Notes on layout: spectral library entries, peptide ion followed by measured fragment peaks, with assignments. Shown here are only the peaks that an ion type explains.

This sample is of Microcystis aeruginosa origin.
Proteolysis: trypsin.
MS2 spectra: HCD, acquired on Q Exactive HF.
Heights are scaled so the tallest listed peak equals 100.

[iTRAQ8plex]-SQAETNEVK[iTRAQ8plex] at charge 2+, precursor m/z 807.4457
mz 102.055 abund 5 = imm(E)
mz 305.210 abund 33 = cleaved tag
mz 392.241 abund 52 = b(1)
mz 451.315 abund 100 = y(1)
mz 492.309 abund 9 = a(2)
mz 502.291 abund 21 = b(2)-H2O
mz 520.300 abund 50 = b(2)
mz 550.382 abund 33 = y(2)
mz 563.343 abund 12 = a(3)
mz 591.338 abund 40 = b(3)
mz 661.424 abund 9 = y(3)-H2O
mz 679.425 abund 25 = y(3)
mz 692.389 abund 10 = a(4)
mz 720.380 abund 51 = b(4)
mz 798.449 abund 8 = precursor-H2O++
mz 798.942 abund 26 = precursor-NH3++
mz 803.417 abund 11 = b(5)-H2O
mz 821.428 abund 20 = b(5)
mz 894.520 abund 9 = y(5)
mz 935.466 abund 18 = b(6)
mz 1064.509 abund 28 = b(7)
mz 1163.585 abund 15 = b(8)
P(correct): 99%

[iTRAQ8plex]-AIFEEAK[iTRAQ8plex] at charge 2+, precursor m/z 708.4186
mz 305.209 abund 34 = cleaved tag
mz 348.250 abund 10 = a(1)
mz 376.246 abund 100 = b(1)
mz 451.315 abund 72 = y(1)
mz 461.338 abund 11 = a(2)
mz 489.331 abund 40 = b(2)
mz 522.353 abund 15 = y(2)
mz 608.403 abund 6 = a(3)
mz 633.383 abund 3 = y(3)-H2O
mz 636.399 abund 11 = b(3)
mz 651.392 abund 8 = y(3)
mz 765.440 abund 13 = b(4)
mz 780.434 abund 3 = y(4)
mz 894.482 abund 18 = b(5)
mz 927.504 abund 13 = y(5)
mz 1040.587 abund 8 = y(6)
P(correct): 99%

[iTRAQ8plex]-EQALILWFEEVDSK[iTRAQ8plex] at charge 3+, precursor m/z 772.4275
mz 102.055 abund 4 = imm(E)
mz 159.092 abund 100 = imm(W)
mz 231.098 abund 3 = int(EE-CO)
mz 241.082 abund 8 = int(EE-H2O)
mz 249.123 abund 13 = int(FE-CO)
mz 259.092 abund 11 = int(EE)
mz 277.118 abund 18 = int(FE)
mz 300.171 abund 9 = int(LW)
mz 306.160 abund 11 = int(WF-CO)
mz 334.151 abund 2 = int(WF)
mz 406.161 abund 5 = int(FEE)
mz 434.253 abund 15 = b(1)
mz 451.315 abund 32 = y(1)
mz 538.345 abund 37 = y(2)
mz 562.307 abund 15 = b(2)
mz 605.348 abund 3 = a(3)
mz 633.346 abund 42 = b(3)
mz 653.374 abund 33 = y(3)
mz 746.430 abund 80 = b(4)
mz 752.441 abund 13 = y(4)
mz 841.497 abund 2 = b(5)-H2O
mz 859.514 abund 61 = b(5)
mz 881.484 abund 4 = y(5)
mz 972.599 abund 44 = b(6)
mz 1010.520 abund 8 = y(6)
mz 1157.579 abund 3 = y(7)
P(correct): 99%

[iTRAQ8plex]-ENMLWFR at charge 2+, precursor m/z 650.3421
mz 102.055 abund 17 = imm(E)
mz 104.053 abund 13 = imm(M)
mz 112.087 abund 16 = imm(R-NH3)
mz 158.092 abund 23 = y(1)-NH3
mz 159.091 abund 56 = imm(W)
mz 175.119 abund 100 = y(1)
mz 305.161 abund 18 = y(2)-NH3
mz 322.188 abund 15 = y(2)
mz 359.176 abund 8 = int(NML)
mz 434.251 abund 27 = b(1)
mz 491.232 abund 11 = y(3)-NH3
mz 508.265 abund 16 = y(3)
mz 548.294 abund 27 = b(2)
mz 621.347 abund 10 = y(4)
mz 679.334 abund 37 = b(3)
mz 752.395 abund 8 = y(5)
mz 792.419 abund 26 = b(4)
mz 849.405 abund 5 = y(6)-NH3
mz 866.432 abund 24 = y(6)
P(correct): 99%

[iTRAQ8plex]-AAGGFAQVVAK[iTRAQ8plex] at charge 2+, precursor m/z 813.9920
mz 101.071 abund 3 = imm(Q)
mz 200.103 abund 7 = int(AQ)
mz 228.135 abund 2 = int(QV)
mz 299.170 abund 5 = int(AQV)
mz 305.211 abund 25 = cleaved tag
mz 333.154 abund 5 = int(AGGF)
mz 347.171 abund 2 = int(FAQ)
mz 348.252 abund 11 = a(1)
mz 376.248 abund 100 = b(1)
mz 404.191 abund 5 = int(GFAQ)
mz 419.291 abund 8 = a(2)
mz 447.285 abund 36 = b(2)
mz 451.316 abund 50 = y(1)
mz 504.307 abund 15 = b(3)
mz 522.353 abund 38 = y(2)
mz 561.329 abund 20 = b(4)
mz 621.421 abund 23 = y(3)
mz 680.402 abund 13 = a(5)
mz 708.397 abund 34 = b(5)
mz 720.489 abund 11 = y(4)
mz 751.436 abund 2 = a(6)
mz 779.433 abund 27 = b(6)
mz 848.542 abund 5 = y(5)
mz 879.491 abund 7 = a(7)
mz 907.491 abund 61 = b(7)
mz 919.586 abund 6 = y(6)
mz 978.564 abund 5 = a(8)
mz 1006.559 abund 33 = b(8)
mz 1105.632 abund 21 = b(9)
mz 1176.674 abund 12 = b(10)
mz 1180.687 abund 6 = y(9)
mz 1251.731 abund 9 = y(10)
P(correct): 99%

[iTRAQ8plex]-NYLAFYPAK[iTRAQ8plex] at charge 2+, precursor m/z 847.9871
mz 136.076 abund 31 = imm(Y)
mz 391.254 abund 8 = a(1)
mz 419.250 abund 92 = b(1)
mz 451.314 abund 100 = y(1)
mz 522.350 abund 8 = y(2)
mz 554.319 abund 40 = a(2)
mz 582.315 abund 55 = b(2)
mz 619.404 abund 69 = y(3)
mz 667.403 abund 12 = a(3)
mz 695.399 abund 42 = b(3)
mz 749.414 abund 4 = b(4)-NH3
mz 766.436 abund 59 = b(4)
mz 782.480 abund 14 = y(4)
mz 885.509 abund 15 = a(5)
mz 913.505 abund 47 = b(5)
mz 929.525 abund 9 = y(5)
mz 1000.568 abund 8 = y(6)
mz 1048.568 abund 10 = a(6)
mz 1076.575 abund 22 = b(6)
P(correct): 99%